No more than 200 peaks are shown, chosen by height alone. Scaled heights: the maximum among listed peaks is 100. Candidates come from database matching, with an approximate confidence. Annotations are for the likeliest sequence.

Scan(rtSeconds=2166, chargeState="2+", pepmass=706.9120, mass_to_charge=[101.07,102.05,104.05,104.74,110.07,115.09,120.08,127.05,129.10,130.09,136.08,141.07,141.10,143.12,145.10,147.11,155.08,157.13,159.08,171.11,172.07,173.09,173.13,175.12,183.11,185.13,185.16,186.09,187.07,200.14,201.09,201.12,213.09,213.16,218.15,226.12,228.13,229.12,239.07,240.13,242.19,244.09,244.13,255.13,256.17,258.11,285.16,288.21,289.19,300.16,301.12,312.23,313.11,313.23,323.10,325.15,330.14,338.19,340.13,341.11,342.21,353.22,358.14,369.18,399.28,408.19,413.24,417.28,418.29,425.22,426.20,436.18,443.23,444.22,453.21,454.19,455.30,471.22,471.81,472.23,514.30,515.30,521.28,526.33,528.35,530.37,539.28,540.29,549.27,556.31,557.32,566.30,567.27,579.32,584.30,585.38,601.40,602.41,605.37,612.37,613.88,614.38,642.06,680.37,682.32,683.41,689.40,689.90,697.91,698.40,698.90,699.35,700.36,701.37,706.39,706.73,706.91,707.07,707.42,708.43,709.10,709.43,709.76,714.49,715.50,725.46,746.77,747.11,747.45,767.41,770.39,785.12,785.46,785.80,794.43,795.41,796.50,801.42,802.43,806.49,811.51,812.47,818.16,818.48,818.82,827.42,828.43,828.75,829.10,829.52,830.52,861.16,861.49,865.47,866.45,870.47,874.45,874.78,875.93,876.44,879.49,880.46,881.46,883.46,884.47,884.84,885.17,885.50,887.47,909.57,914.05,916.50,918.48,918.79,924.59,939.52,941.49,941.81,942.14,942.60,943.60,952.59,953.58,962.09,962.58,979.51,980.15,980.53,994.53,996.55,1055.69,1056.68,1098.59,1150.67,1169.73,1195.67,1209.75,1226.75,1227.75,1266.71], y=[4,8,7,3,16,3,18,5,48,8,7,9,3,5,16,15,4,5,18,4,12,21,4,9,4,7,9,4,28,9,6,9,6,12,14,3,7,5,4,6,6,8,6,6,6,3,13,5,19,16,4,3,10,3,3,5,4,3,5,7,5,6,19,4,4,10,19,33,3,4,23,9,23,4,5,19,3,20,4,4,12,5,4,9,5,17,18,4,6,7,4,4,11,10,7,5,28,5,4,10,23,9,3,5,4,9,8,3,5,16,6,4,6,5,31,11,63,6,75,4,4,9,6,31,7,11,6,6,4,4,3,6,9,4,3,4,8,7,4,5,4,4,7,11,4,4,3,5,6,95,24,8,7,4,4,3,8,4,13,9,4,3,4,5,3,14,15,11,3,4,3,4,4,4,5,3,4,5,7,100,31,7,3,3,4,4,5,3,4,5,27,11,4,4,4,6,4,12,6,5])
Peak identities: 147.11 y(1), 218.15 y(2), 289.19 y(3), 417.28 y(4), 530.37 y(5), 601.40 y(6), 714.49 y(7), 829.52 y(8), 942.60 y(9), 471.81 y(9)++, 1055.69 y(10), 528.35 y(10)++, 1169.73 y(11), 1226.75 y(12), 613.88 y(12)++, 187.07 b(2), 244.09 b(3), 358.14 b(4), 471.22 b(5), 584.30 b(6), 883.46 b(9), 996.55 b(10), 1195.67 b(12), 1266.71 b(13), 129.10 y(1)-H2O, 130.09 y(1)-NH3, 200.14 y(2)-H2O, 201.12 y(2)-NH3, 811.51 y(8)-H2O, 924.59 y(9)-H2O, 605.37 y(12)-NH3++, 340.13 b(4)-H2O, 341.11 b(4)-NH3, 453.21 b(5)-H2O, 454.19 b(5)-NH3, 566.30 b(6)-H2O, 567.27 b(6)-NH3, 979.51 b(10)-NH3, 159.08 a(2), 330.14 a(4), 443.23 a(5), 697.91 precursor-H2O++, 698.40 precursor-NH3++, 706.91 precursor++, 157.13 internal LA-CO, 172.07 internal GN, 185.13 internal LA, 228.13 internal NL, 229.12 internal LD, 242.19 internal IK, 285.16 internal GNL, 300.16 internal DLA, 301.12 internal EGN, 413.24 internal LDLA, 102.05 imm(E), 418.29 y(4) 13C, 614.38 y(12)++ 13C, 698.90 precursor-NH3++ 13C, 707.42 precursor++ 13C, 715.50 y(7) 13C, 830.52 y(8) 13C, 943.60 y(9) 13C
Putative peptide: GEGNLLDLAIKAAK
Reliability: confident
Not ruled out: none in contention
Mods: none | Elemental formula: C62H109N17O20 | Calculated mass: 1411.8035 Da | Share of listed intensity explained: 55% | Bonds covered: 12 of 13 | Protein: methylmalonyl-CoA mutase (Amuc_1983, B2UNS8)

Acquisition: The specimen is from Akkermansia muciniphila ATCC BAA-835. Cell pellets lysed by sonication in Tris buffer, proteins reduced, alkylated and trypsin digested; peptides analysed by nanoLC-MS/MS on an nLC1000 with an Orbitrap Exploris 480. The enzyme used for digestion was trypsin. MS instrument: Orbitrap Exploris 480 | fragmentation: HCD.